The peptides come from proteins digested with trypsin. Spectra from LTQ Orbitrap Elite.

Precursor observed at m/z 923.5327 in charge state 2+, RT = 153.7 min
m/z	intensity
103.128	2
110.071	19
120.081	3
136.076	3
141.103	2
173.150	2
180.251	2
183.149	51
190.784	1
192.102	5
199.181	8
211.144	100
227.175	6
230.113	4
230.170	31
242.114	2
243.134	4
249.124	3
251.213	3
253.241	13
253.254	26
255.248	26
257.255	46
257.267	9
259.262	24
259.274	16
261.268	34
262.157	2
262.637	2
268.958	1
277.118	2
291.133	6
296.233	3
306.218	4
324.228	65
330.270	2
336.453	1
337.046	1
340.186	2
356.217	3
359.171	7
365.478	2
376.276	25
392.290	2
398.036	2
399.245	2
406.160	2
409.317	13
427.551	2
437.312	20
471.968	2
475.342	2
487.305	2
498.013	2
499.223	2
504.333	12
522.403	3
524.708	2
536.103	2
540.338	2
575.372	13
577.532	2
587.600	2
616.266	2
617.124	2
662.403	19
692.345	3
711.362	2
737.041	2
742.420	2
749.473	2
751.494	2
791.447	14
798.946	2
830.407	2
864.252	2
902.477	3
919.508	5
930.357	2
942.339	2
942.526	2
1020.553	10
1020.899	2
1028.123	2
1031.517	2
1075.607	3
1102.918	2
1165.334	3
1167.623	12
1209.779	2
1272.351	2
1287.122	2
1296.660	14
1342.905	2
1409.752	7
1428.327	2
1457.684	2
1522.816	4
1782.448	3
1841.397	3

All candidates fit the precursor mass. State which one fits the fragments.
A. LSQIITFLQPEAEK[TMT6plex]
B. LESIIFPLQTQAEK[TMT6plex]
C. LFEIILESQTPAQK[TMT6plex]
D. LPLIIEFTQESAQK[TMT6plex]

LPLIIEFTQESAQK[TMT6plex], option D. Ion matches (b and y): 1 for A, 2 for B, 3 for C and 14 for D.

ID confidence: firm, 99%
What each peak is:
376.28: y1 +K[TMT6plex]
504.33: y2 +Q
575.37: y3 +A
662.40: y4 +S
791.45: y5 +E
919.51: y6 +Q
1020.55: y7 +T
1167.62: y8 +F
1296.66: y9 +E
1409.75: y10 +I
1522.82: y11 +I
211.14: b2 +LP
324.23: b3 +L
437.31: b4 +I
487.31: y2-NH3
902.48: y6-NH3
306.22: b3-H2O
183.15: a2
296.23: a3
409.32: a4
199.18: int LI-CO
227.18: int LI
230.11: int TQ
243.13: int IE
249.12: int FT
277.12: int EF
356.22: int IIE
120.08: immonium F
230.17: intact tag